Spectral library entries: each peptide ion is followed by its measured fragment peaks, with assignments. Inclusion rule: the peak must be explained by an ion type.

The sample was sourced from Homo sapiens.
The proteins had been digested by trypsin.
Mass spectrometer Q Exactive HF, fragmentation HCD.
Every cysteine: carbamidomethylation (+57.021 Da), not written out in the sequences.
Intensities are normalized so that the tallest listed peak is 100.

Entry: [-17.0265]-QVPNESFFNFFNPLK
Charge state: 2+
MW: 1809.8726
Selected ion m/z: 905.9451
mass/charge	relative abundance [%]	ion
129.1024	8	y1-H2O
130.0863	7	y1-NH3
147.1131	11	y1
184.1077	9	int(PN-CO)
212.1034	91	int(PN)
244.0935	9	int(NE)
260.1965	10	y2
262.1180	10	int(FN)
341.1450	100	int(PNE)
357.2506	63	y3
428.1791	37	int(PNES)
454.2642	10	y4-NH3
471.2922	42	y4
551.2458	14	b5
618.3568	9	y5
879.4725	35	y7
1026.5431	60	y8
1173.6063	27	y9
1260.6393	47	y10
1389.7037	15	y11
1503.7313	13	y12
//
Match confidence: high

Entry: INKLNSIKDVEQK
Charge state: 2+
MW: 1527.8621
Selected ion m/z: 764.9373
mass/charge	relative abundance [%]	ion
129.1024	100	y1-H2O
130.0862	11	y1-NH3
147.1129	18	y1
211.1080	7	b2-NH3
228.1341	15	b2
257.1610	15	y2-H2O
258.1440	24	y2-NH3
275.1711	14	y2
338.2177	7	b3-H2O
356.2292	17	b3
386.2049	14	y3-H2O
451.3022	13	b4-H2O
469.3132	25	b4
503.2846	17	y4
618.3104	18	y5
642.8670	10	y11-NH3++
651.3776	19	y11++
708.3990	15	y12++
746.4075	19	y6
756.4346	9	prec-NH3++
756.9326	13	prec-NH3++ 13C
859.4973	8	y7
946.5193	14	y8
1043.5302	10	y9-NH3
1060.5627	42	y9
1173.6486	23	y10
1254.6993	9	b11
//
Match confidence: high

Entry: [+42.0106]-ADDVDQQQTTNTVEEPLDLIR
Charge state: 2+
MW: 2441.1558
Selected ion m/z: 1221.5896
mass/charge	relative abundance [%]	ion
175.1191	18	y1
229.0808	5	b2
231.0609	15	int(DD)
244.0918	4	int(DQ)
288.2031	7	y2
344.1086	52	b3
401.2886	27	y3
415.1825	8	a4
443.1767	31	b4
516.3124	5	y4
726.4498	100	y6
814.3290	14	b7
855.4899	39	y7
942.3849	7	b8
984.5355	52	y8
1043.4261	7	b9
1083.6005	19	y9
1184.6447	15	y10
1281.6663	7	y11-NH3
1282.6797	7	y11-NH3 13C
1298.7010	22	y11
1399.7527	16	y12
1500.7909	22	y13
1611.8232	7	y14-NH3
1628.8527	23	y14
//
Match confidence: high

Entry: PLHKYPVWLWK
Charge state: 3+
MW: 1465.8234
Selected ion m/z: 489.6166
mass/charge	relative abundance [%]	ion
110.0716	98	imm H
129.1024	60	y1-H2O
130.0864	32	y1-NH3
136.0758	42	imm Y
147.1128	35	y1
159.0917	100	imm W
183.1493	67	a2
211.1431	11	b2
238.6528	10	b4++
311.1808	9	b5-H2O++
316.1655	18	y2-NH3
320.1822	15	b5++
333.1918	71	y2
348.2025	19	b3
368.7124	10	b6++
379.2457	8	int(LHK)
383.2071	34	int(PVW)
429.2247	13	int(HKY)
446.2769	21	y3
476.2997	12	b4
496.2900	24	int(PVWL)
542.3079	20	int(LHKY)
621.3561	12	b5-H2O
632.3549	46	y4
639.3621	17	b5
731.4248	13	y5
828.4780	29	y6
991.5365	11	y7
//
Match confidence: high